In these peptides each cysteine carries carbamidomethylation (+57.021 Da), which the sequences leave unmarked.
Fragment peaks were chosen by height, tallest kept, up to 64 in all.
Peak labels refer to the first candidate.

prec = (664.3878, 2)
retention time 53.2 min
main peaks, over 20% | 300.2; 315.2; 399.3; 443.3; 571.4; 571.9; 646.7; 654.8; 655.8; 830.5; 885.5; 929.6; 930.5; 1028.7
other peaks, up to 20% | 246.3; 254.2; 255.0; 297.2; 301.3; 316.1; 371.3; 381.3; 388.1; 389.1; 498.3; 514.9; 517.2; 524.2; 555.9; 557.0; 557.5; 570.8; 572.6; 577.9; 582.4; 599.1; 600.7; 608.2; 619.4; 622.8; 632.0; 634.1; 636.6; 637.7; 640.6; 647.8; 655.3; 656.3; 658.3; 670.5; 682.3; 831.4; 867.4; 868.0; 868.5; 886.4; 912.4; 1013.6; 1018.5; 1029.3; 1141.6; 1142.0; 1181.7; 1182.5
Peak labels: [(315.2, "y3"), (443.3, "y4"), (670.5, "y6"), (830.5, "y7"), (929.6, "y8"), (1028.7, "y9"), (514.9, "y9^2"), (1141.6, "y10"), (571.4, "y10^2"), (300.2, "b3"), (399.3, "b4"), (498.3, "b5"), (658.3, "b6"), (885.5, "b8"), (1013.6, "b9"), (555.9, "b10^2"), (1181.7, "b11"), (297.2, "y3-18"), (912.4, "y8-17"), (381.3, "b4-18"), (867.4, "b8-18"), (868.5, "b8-17"), (371.3, "a4"), (655.3, "parent-18^2"), (831.4, "y7+i"), (886.4, "b8+i"), (930.5, "y8+i")]
Possible identities: {"SVLVVCNLKPAK": "almost certain"}
Molecular formula: C59H106N16O16S
Precursor mass error: -6.2 ppm
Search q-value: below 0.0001
Organism: Prymnesium parvum
Observed mass: 1326.761 Da
Order not shown by the fragments: S1-V2, N7-L8

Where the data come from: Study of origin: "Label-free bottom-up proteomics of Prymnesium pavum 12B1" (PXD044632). The sample was prepared from Prymnesium parvum. Experimental condition: strain: 12B1; material: lyophilized cell pellet; extract: tryptic peptides (urea/SDS lysate). The proteins were cleaved with trypsin. The peptide ions were fragmented by CID; the mass spectrometer was Orbitrap Fusion. Low-resolution MS/MS; allow 0.5 m/z on fragment masses.